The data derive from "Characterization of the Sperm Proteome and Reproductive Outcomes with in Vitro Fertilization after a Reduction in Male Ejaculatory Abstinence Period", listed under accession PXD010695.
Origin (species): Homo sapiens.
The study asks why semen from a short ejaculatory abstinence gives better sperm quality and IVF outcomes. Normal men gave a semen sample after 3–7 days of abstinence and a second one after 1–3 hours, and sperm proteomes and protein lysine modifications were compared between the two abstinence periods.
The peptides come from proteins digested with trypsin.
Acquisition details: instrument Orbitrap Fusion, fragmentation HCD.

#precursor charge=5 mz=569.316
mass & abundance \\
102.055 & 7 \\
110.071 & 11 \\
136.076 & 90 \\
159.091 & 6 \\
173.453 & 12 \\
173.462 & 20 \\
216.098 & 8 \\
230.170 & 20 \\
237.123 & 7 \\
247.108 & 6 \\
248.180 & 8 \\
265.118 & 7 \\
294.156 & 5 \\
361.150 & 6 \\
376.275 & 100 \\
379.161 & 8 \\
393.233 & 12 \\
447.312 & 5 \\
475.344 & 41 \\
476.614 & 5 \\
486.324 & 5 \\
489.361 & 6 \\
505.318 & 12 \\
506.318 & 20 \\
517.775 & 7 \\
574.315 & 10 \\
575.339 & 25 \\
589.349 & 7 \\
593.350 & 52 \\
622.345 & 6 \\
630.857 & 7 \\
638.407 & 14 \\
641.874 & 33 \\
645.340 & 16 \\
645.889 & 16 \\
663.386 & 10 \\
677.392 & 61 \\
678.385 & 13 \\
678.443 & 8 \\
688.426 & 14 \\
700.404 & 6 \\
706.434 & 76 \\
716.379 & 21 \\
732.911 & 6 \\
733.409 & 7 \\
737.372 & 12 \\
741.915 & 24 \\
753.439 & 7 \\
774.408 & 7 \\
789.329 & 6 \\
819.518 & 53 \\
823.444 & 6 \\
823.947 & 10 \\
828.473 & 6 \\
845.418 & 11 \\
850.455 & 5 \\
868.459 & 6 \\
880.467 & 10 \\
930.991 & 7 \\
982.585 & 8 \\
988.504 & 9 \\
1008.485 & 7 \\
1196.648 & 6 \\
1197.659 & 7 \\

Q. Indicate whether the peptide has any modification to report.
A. Yep: a TMT 6/10/11-plex tag on the N-terminus, a TMT 6/10/11-plex tag on K13 and a TMT 6/10/11-plex tag on K18.

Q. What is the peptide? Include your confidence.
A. [TMT6plex]-YISLIYTNYEAGK[TMT6plex]DDYVK[TMT6plex]
Reliability: confident, 99%

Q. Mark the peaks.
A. 376.275 -> y_1, 475.344 -> y_2, 638.407 -> y_3, 753.439 -> y_4, 868.459 -> y_5, 641.874 -> y_7++, 677.392 -> y_8++, 741.915 -> y_9++, 823.444 -> y_10++, 880.467 -> y_11++, 930.991 -> y_12++, 393.233 -> b_1, 506.318 -> b_2, 593.350 -> b_3, 706.434 -> b_4, 819.518 -> b_5, 982.585 -> b_6, 850.455 -> y_5-H2O, 732.911 -> y_9-H2O++, 575.339 -> b_3-H2O, 688.426 -> b_4-H2O, 678.443 -> a_4, 216.098 -> int. TN, 237.123 -> int. YT-CO, 247.108 -> int. YT-H2O, 265.118 -> int. YT, 361.150 -> int. YTN-H2O, 379.161 -> int. YTN, 486.324 -> int. AGK[TMT6plex], 645.340 -> int. GK[TMT6plex]DD, 102.055 -> imm E, 136.076 -> imm Y, 230.170 -> whole tag, 733.409 -> y_9-H2O++ iso1, 823.947 -> y_10++ iso1

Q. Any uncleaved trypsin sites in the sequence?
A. 1 altogether: after K13.